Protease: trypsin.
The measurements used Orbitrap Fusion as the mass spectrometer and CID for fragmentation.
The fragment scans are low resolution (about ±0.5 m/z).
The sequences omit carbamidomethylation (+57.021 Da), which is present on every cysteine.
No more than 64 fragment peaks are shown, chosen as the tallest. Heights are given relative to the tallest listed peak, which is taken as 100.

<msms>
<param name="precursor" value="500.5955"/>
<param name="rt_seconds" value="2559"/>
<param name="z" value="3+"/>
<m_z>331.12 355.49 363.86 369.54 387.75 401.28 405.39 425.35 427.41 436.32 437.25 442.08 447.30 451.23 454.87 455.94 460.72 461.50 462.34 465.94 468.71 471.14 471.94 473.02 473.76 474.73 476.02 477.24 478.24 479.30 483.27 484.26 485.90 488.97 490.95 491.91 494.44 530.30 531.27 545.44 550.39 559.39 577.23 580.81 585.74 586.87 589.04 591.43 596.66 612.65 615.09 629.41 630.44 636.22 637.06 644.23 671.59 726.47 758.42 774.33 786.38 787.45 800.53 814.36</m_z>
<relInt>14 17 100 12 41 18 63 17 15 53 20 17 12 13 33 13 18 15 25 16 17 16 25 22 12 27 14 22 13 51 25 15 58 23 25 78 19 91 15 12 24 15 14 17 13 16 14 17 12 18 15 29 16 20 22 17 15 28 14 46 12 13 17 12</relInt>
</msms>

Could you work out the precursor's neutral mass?
A neutral mass of 1498.765 Da follows from (m/z − 1.00728) × 3.

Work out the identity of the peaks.
y3 (401.28) | y5 (629.41) | y6 (726.47) | y6^2 (363.86) | y10^2 (612.65) | b6 (774.33) | b6^2 (387.75) | b7^2 (436.32) | b9^2 (550.39) | y8^2 or b8^2 (485.90) | y4 or b4 (530.30)

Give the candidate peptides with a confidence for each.
#1 M(+15.99)ERPDEPVEILR (prob. 0.99)

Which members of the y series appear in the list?
y3, y5, y6 and y10.